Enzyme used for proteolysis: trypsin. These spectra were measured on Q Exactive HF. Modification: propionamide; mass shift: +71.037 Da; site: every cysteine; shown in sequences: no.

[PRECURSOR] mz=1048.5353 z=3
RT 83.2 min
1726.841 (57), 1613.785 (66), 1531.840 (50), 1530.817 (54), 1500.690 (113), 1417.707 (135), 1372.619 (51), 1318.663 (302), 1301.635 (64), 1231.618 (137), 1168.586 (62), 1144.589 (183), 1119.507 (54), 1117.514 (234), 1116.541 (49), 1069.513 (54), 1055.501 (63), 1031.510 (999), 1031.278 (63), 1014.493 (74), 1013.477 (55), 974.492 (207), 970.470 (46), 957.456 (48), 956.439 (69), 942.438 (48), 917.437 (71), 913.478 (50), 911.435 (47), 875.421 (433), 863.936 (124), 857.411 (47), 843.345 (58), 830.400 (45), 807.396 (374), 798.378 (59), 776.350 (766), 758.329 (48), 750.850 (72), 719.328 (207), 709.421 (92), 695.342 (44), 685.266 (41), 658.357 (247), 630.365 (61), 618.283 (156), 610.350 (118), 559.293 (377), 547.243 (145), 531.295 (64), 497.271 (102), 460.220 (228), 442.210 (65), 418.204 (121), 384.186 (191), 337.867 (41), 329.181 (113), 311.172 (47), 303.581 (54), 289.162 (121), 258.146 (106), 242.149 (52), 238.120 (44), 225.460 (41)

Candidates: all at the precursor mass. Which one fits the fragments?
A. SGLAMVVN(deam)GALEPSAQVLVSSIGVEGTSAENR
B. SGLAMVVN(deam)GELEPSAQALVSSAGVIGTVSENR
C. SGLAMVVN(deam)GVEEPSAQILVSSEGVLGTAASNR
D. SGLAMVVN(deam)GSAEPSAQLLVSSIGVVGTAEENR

Selected: D, SGLAMVVN(deam)GSAEPSAQLLVSSIGVVGTAEENR.

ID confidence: fairly confident
Explained peaks:
242.149: internal QL
258.146: b3
289.162: y2
311.172: b4-H2O
329.181: b4
384.186: internal PSAQ
418.204: y3
442.210: b5-H2O
460.220: b5
497.271: internal PSAQL
531.295: a6
547.243: y4
559.293: b6
610.350: internal PSAQLL
618.283: y5
630.365: a7
658.357: b7
719.328: y6
758.329: y7-H2O
776.350: y7
830.400: b9
857.411: y8-H2O
875.421: y8
913.478: y18-NH3++
917.437: b10
957.456: y9-NH3
970.470: b11-H2O
974.492: y9
1014.493: y10-NH3
1031.510: y10
1117.514: b12
1144.589: y11
1231.618: y12
1301.635: y13-NH3
1318.663: y13
1372.619: b15
1417.707: y14
1500.690: b16
1530.817: y15
1613.785: b17
1726.841: b18